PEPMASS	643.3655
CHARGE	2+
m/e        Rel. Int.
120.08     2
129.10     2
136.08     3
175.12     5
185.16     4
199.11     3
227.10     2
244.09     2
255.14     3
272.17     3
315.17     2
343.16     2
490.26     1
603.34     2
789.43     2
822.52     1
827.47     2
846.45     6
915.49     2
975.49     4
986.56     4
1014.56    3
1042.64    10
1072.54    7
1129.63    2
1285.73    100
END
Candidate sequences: not identified
Precursor neutral mass: 1284.716 Da

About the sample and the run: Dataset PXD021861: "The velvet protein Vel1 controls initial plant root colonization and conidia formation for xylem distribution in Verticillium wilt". organism=Verticillium dahliae JR2. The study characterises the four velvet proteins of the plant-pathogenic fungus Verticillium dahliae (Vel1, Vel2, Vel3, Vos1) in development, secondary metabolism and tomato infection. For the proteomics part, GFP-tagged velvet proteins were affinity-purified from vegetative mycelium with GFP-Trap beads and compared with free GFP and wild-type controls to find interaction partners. The sample: strain: JR2; material: mycelium; medium: potato dextrose medium; time: 72 h growth; extract: GFP-Trap affinity pull-down. Cleavage enzyme: trypsin. Analysis was carried out on Q Exactive HF. Fragments with a clear isotope pattern were recalculated as singly charged ions.